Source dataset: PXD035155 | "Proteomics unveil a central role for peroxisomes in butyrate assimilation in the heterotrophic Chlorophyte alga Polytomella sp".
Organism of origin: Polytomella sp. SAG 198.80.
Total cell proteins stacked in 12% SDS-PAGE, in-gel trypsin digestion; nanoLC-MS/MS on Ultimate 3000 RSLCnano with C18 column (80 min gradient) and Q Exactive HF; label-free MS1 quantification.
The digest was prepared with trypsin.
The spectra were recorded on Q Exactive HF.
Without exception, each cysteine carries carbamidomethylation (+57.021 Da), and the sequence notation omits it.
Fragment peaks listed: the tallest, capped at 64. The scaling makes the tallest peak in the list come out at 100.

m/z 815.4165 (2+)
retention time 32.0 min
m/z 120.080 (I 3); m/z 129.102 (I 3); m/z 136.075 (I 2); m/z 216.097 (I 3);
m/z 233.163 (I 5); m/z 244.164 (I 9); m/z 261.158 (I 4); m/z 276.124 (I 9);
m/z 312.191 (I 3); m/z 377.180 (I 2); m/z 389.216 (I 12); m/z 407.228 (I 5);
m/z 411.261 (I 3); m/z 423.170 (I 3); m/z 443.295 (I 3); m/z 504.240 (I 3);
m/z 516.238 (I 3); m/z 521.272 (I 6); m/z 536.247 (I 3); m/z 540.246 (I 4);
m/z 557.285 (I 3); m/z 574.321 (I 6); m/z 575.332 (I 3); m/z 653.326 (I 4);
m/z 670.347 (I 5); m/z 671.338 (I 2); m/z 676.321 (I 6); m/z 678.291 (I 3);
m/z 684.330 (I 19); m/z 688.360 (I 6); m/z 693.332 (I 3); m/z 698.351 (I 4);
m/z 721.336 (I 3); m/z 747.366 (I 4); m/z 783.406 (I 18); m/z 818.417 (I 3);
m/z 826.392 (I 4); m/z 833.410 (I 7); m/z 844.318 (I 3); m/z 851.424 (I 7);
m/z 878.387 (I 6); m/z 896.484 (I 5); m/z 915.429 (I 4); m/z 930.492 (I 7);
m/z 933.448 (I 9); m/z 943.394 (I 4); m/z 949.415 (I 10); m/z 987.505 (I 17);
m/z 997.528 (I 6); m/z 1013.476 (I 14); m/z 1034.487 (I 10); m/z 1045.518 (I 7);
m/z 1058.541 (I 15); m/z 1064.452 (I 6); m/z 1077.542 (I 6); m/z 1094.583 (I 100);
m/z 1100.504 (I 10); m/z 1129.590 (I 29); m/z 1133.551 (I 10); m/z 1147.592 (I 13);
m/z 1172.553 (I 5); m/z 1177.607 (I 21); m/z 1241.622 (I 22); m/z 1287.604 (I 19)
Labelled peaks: y9 at 1094.583 | y10 at 1241.622 | y5 at 684.330 | y6 at 783.406 | b3 at 389.216 | y2 at 244.164 | int PTIVYN at 688.360 | y9-NH3 at 1077.542 | y8 at 997.528 | y4 at 521.272 | int PTIVY at 574.321 | y7 at 896.484 | a2 at 233.163 | y3 at 407.228 | b2 at 261.158 | int VYNY at 540.246 | int PTIV at 411.261 | y4-NH3 at 504.240 | int FQM[+15.9949] at 423.170 | y1-H2O at 129.102 | int PTI at 312.191 | b4 at 536.247 | imm F at 120.080 | int VYN at 377.180 | imm Y at 136.075
Best hit: IFQM[+15.9949]PTIVYNYPK (prob. 99%)
Modified residues: oxidation on M4; Formula: C78H116N16O20S; Calculated monoisotopic mass: 1628.8273 Da; Precursor error: -5.4 ppm; Bonds covered: 10 of 12; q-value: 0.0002; Precursor neutral mass: 1628.818 Da; Stretches of unproven order: I1-F2, P12-K13